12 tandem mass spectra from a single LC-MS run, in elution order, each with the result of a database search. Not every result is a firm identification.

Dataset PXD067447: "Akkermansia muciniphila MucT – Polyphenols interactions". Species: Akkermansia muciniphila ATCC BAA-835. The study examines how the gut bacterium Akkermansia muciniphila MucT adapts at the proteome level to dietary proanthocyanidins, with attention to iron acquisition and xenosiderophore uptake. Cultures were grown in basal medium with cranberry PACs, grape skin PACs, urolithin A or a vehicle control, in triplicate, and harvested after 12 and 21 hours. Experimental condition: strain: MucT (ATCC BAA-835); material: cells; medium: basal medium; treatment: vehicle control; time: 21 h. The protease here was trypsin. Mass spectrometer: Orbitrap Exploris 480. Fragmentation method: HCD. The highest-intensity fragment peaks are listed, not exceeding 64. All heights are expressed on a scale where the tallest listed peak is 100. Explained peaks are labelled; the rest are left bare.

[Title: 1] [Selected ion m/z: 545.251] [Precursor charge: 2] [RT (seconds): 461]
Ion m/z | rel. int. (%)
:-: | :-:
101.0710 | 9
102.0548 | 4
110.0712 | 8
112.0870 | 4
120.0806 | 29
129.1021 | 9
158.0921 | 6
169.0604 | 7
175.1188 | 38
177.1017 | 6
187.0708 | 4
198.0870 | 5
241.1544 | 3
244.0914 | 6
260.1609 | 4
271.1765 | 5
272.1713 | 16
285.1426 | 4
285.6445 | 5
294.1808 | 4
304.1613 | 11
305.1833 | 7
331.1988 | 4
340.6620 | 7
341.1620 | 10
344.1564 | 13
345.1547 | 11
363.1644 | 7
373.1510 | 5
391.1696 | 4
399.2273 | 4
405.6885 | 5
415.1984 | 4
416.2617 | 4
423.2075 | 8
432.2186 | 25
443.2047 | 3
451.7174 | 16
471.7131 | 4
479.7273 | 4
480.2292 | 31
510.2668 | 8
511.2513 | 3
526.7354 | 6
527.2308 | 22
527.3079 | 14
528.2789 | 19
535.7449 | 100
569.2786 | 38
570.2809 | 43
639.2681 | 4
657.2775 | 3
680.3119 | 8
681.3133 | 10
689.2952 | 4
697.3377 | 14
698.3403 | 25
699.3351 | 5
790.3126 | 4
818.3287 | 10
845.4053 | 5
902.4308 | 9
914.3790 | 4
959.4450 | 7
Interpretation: unknown

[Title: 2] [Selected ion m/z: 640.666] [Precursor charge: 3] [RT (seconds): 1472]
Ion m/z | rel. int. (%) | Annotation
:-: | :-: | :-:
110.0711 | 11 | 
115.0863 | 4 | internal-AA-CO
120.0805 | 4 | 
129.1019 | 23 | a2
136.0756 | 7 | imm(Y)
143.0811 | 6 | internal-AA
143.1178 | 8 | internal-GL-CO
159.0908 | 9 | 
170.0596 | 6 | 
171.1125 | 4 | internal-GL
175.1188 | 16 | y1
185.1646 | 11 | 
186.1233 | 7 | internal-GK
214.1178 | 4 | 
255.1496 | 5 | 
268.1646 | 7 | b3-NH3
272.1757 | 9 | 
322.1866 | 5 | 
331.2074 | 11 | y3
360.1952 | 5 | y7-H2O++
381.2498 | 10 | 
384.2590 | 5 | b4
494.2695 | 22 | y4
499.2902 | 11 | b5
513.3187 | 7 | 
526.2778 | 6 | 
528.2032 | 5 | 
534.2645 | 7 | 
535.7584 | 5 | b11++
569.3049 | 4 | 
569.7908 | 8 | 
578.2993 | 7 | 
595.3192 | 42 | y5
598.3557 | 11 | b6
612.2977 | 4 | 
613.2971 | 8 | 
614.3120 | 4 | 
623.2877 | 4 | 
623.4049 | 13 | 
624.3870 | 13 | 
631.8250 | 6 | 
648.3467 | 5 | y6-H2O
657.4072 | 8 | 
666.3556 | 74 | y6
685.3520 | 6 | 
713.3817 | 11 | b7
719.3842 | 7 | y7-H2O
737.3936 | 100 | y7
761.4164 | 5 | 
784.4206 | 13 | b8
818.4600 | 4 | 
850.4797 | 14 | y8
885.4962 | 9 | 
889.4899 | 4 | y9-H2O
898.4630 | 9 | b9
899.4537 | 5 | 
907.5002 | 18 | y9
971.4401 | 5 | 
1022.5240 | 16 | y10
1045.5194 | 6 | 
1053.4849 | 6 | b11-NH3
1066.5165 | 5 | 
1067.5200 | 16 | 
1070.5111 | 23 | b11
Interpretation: VGKVDVDANN[Deamidated]GLAATYGVR - firm

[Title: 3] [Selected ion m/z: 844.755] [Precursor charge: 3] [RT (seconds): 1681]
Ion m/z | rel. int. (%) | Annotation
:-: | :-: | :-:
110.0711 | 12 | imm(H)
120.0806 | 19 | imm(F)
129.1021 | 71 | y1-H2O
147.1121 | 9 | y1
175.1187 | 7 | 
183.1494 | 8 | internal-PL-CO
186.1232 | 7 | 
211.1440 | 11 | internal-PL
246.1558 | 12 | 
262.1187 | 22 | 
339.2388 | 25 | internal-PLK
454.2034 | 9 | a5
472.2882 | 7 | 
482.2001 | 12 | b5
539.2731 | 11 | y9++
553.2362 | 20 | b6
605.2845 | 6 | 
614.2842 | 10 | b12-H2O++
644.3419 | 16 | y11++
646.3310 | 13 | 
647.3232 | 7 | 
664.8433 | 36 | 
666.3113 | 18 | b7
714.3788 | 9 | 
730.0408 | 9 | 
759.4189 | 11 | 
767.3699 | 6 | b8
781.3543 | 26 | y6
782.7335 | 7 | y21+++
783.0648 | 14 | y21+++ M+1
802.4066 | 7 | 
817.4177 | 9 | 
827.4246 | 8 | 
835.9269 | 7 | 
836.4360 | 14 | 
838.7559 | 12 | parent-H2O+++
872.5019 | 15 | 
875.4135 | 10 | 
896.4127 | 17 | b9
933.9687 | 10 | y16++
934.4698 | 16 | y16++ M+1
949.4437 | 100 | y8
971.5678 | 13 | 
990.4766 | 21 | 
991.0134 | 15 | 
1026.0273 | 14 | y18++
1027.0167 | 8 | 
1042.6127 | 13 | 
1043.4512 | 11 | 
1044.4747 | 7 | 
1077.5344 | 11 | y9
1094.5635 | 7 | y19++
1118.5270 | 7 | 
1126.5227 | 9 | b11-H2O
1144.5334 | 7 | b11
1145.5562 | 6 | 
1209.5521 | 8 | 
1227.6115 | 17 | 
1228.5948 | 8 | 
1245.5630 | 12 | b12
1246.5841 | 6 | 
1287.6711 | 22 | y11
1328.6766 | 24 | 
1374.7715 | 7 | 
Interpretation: ADGTHAITEFTTPLKPAPC[Propionamide]SFEK - fair

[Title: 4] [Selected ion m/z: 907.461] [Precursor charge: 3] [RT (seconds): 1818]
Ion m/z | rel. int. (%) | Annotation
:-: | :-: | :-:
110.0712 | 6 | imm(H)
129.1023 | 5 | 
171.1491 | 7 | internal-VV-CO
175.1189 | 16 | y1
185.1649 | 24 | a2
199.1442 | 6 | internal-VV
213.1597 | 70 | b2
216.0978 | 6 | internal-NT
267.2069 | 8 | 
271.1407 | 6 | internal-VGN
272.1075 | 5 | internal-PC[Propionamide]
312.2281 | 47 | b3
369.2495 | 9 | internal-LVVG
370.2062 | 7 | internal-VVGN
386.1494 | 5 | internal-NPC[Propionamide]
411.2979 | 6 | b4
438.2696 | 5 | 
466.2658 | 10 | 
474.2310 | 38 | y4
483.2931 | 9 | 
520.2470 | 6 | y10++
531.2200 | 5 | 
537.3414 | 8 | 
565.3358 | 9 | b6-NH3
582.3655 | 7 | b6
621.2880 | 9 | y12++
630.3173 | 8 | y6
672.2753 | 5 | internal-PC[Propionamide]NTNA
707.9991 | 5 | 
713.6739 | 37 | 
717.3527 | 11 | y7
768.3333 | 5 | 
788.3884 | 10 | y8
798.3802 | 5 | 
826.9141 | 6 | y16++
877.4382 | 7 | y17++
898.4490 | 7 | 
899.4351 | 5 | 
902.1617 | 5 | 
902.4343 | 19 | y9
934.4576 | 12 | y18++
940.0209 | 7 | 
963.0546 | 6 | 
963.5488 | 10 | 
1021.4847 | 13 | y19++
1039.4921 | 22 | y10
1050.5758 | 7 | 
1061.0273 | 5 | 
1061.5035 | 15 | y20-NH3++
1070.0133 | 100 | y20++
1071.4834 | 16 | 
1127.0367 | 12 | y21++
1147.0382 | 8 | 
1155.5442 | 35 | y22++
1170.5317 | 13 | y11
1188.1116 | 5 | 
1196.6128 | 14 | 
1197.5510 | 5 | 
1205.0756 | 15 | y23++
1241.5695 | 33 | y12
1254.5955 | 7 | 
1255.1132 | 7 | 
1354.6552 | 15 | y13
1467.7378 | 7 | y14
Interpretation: VLVVGNPC[Propionamide]NTNALIAMHNASGVPSDR - fair

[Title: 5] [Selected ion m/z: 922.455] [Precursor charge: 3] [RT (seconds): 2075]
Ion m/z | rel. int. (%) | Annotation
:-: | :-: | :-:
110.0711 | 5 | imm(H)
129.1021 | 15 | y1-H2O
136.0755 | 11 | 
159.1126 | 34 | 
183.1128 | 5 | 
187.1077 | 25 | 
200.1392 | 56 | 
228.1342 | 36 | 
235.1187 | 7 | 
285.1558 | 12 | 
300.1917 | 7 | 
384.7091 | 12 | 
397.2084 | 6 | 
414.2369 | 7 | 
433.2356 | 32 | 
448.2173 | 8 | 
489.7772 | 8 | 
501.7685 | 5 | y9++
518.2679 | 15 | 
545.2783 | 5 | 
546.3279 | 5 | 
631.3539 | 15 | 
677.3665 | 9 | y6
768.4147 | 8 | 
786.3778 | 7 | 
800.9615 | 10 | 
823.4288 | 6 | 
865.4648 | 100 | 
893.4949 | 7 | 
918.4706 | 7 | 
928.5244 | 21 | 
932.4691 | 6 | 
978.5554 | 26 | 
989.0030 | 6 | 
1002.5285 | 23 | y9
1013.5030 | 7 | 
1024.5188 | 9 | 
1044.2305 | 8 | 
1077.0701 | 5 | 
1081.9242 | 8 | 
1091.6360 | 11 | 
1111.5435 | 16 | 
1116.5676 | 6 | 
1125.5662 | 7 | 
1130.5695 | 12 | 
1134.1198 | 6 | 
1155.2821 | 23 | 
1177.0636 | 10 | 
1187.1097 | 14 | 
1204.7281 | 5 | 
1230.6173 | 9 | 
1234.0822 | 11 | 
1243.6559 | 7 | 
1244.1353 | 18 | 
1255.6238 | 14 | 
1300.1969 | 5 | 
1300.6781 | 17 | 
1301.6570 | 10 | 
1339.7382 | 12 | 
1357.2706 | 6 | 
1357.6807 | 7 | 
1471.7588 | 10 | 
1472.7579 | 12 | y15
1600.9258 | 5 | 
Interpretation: MSEHHHHIAVLAGDGIGPEVM[Oxidation]AQALK as its M+1 isotope - tentative / KTAYFNTTTTDVEGAPGLFFESRGR - speculative
More than one peptide fits the precursor and some of the fragments.

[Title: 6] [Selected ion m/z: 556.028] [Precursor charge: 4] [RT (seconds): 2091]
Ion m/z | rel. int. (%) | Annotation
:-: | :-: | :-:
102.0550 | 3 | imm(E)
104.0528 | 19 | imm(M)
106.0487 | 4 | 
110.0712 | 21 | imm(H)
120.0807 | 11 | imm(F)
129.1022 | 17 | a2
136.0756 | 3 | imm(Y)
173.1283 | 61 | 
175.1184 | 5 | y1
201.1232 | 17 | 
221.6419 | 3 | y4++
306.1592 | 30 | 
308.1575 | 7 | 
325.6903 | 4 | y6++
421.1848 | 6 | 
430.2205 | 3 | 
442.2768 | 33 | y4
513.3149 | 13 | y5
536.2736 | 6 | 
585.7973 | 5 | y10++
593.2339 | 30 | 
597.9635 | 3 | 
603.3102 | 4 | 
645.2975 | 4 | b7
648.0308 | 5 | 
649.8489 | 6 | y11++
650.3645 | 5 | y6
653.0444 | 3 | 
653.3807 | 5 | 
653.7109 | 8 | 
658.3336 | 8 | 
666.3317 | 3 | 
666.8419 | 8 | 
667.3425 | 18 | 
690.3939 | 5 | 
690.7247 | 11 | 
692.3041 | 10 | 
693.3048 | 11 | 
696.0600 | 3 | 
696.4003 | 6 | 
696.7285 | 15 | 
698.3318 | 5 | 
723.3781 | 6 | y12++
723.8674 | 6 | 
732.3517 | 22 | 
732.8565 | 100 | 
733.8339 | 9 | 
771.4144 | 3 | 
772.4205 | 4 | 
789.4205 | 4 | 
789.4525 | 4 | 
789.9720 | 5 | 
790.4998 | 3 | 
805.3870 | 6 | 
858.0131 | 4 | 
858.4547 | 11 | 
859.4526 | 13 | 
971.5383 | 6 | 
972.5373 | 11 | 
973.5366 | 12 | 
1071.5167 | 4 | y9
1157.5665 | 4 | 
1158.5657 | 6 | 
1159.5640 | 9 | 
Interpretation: GVSGFNT[Dehydrated]MFKVYEEHAPLGR - tentative / GVS[Dehydrated]GFNTMFKVYEEHAPLGR - speculative
Localization is not certain.

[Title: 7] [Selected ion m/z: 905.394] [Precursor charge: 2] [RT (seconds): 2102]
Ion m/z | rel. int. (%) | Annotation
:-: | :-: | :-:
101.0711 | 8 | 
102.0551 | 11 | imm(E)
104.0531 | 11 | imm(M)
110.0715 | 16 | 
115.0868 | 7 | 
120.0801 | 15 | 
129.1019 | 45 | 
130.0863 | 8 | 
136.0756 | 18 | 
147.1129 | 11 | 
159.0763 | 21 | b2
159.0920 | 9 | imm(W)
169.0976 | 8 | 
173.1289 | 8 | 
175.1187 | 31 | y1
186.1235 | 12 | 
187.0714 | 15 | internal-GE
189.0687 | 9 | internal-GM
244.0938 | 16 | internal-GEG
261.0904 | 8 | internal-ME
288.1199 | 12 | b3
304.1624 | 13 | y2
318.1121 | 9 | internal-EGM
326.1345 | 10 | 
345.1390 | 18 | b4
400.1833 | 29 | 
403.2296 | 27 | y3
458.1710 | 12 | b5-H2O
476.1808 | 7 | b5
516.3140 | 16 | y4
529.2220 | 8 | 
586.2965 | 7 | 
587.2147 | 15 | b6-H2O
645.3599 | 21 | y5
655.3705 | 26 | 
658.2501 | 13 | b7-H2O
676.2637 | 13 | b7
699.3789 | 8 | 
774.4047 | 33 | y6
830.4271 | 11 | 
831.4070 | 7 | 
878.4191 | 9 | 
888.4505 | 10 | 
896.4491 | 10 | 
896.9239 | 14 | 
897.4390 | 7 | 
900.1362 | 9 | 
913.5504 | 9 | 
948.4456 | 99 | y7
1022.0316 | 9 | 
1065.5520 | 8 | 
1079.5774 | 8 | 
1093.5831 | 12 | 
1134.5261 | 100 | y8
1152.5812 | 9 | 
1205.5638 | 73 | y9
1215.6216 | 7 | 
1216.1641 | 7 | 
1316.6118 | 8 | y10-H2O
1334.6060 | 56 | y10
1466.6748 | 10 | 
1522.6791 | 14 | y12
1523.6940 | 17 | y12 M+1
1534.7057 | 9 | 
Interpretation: TGEGMEAWC[Propionamide]EEIVER - good

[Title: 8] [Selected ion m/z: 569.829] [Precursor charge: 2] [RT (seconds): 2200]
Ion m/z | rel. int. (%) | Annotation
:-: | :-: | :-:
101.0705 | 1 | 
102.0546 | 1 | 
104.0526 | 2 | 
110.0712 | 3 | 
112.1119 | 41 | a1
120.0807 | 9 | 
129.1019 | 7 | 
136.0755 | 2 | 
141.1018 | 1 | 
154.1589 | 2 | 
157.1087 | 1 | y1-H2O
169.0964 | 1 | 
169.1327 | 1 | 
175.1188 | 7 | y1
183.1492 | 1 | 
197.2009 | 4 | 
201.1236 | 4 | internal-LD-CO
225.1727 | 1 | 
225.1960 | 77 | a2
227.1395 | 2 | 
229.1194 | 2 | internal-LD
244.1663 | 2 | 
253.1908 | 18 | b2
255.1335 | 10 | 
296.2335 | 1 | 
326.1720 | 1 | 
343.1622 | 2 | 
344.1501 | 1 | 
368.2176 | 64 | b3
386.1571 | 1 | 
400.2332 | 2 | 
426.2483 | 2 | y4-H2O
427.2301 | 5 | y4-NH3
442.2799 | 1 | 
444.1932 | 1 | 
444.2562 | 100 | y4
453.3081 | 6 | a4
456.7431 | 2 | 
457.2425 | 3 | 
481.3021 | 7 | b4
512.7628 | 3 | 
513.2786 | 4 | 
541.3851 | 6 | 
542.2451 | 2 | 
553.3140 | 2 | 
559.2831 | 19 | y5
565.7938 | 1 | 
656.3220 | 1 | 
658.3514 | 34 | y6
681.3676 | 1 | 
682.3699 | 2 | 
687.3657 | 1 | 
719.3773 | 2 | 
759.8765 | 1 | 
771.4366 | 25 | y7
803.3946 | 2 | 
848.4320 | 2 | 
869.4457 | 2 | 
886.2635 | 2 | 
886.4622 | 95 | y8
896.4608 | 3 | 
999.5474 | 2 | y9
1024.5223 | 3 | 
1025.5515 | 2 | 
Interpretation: [Delta:H(2)C(2)]-LLDIVDPTAR - good

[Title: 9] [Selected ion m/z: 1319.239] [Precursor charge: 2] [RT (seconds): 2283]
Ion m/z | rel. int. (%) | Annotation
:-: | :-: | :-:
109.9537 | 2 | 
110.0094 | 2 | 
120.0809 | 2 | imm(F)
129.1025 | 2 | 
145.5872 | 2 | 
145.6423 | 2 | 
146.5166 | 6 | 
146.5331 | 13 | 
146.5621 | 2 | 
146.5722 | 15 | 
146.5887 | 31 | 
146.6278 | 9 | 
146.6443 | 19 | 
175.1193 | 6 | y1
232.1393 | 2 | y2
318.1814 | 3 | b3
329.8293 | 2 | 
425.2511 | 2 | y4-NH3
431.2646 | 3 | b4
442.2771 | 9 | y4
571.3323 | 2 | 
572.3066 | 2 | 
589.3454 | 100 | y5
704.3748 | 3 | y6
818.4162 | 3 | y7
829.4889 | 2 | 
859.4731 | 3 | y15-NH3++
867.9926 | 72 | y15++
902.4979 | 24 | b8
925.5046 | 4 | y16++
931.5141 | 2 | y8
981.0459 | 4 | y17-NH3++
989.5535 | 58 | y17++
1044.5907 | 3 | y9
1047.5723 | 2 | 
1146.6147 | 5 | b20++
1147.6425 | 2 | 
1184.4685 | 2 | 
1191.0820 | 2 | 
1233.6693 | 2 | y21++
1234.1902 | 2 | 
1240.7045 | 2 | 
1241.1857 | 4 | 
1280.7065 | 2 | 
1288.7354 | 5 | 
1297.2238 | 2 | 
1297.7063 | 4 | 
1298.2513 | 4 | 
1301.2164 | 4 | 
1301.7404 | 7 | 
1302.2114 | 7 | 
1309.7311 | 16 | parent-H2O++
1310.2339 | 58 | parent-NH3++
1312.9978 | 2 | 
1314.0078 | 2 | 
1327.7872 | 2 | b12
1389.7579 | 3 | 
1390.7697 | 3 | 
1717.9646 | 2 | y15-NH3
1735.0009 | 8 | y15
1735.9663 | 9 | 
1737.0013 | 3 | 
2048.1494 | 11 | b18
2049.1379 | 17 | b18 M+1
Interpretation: GLFLIDKDGIVRHQLINDFPLGR as its M+1 isotope - firm

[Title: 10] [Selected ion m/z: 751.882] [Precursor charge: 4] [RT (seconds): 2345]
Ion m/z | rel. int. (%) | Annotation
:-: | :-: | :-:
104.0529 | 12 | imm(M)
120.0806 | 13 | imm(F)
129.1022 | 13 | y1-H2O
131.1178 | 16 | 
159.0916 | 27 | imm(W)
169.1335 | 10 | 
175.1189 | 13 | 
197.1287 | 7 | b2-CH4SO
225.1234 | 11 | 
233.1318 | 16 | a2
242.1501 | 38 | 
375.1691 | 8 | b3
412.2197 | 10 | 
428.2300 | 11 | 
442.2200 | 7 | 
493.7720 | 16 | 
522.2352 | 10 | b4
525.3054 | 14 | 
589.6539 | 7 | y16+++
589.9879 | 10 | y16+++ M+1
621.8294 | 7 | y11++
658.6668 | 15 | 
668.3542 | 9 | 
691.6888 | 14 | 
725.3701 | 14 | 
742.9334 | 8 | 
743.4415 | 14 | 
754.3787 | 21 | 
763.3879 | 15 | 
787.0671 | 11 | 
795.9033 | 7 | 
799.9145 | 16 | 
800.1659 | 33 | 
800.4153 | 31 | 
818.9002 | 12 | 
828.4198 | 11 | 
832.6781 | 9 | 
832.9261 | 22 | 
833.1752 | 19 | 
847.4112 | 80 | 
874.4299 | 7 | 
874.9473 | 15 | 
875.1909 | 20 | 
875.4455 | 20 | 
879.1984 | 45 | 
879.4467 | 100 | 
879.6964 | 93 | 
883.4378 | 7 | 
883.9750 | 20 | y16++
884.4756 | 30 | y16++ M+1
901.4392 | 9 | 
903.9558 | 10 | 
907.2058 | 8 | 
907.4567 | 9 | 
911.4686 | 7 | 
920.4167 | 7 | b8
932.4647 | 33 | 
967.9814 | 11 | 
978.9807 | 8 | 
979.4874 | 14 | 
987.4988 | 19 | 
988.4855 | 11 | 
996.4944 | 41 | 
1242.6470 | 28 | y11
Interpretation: M[Oxidation]INFPVSDWMPDAKIPSGPIQDKWSK as its M+1 isotope - tentative

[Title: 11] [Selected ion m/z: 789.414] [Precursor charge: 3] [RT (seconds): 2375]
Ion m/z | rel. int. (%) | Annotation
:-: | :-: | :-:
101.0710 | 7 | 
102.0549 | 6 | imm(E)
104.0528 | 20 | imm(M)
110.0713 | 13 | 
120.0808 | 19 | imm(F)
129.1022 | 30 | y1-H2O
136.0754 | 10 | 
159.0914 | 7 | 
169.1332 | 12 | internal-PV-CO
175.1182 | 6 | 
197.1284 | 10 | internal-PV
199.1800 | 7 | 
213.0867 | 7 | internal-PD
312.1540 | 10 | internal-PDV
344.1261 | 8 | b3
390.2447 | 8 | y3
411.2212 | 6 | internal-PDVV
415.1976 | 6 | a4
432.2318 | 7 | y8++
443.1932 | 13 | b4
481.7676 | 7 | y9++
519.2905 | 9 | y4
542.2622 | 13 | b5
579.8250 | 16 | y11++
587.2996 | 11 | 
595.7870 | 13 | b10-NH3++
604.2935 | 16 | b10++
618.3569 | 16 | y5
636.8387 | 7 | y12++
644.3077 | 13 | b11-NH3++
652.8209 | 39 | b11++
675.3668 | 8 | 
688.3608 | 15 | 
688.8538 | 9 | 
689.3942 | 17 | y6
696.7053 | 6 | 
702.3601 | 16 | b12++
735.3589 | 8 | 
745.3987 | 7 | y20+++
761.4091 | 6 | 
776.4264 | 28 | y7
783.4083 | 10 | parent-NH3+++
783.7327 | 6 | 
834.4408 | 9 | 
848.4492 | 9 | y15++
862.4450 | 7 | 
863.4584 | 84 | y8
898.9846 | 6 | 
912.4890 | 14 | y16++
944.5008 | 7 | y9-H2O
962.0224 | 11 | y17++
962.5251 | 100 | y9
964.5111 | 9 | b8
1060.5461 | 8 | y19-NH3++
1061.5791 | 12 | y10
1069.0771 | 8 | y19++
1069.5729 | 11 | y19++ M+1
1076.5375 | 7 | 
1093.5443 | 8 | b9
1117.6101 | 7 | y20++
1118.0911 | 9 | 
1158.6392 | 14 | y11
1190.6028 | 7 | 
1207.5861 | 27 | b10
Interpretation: MPDVVKFFENPVVSSAVESRK as its M+1 isotope - firm

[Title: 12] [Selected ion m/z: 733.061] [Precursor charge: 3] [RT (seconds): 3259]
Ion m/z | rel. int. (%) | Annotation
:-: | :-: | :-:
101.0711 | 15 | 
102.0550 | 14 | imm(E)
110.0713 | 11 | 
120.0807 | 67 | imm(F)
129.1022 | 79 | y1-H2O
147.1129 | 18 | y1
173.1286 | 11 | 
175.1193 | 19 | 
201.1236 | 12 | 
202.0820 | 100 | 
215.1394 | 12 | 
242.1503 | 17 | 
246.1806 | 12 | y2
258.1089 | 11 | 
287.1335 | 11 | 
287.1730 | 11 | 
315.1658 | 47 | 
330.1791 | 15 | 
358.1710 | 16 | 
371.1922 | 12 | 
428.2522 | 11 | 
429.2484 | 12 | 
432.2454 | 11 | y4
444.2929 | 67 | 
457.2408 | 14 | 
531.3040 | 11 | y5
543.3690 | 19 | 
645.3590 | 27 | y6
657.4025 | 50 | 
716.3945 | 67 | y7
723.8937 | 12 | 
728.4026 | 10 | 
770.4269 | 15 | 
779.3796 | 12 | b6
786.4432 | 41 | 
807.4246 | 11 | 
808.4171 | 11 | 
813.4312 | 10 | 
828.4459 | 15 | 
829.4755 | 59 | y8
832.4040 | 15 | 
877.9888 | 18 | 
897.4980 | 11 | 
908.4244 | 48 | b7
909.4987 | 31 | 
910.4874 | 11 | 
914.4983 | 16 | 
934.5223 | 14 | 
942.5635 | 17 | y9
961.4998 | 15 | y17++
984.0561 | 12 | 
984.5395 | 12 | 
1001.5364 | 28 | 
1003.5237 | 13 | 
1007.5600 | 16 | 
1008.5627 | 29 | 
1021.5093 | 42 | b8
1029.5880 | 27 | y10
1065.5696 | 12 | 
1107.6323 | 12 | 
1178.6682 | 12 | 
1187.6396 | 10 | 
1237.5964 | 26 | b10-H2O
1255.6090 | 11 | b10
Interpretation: KFC[Propionamide]ESLELFSLLANVADVK - fair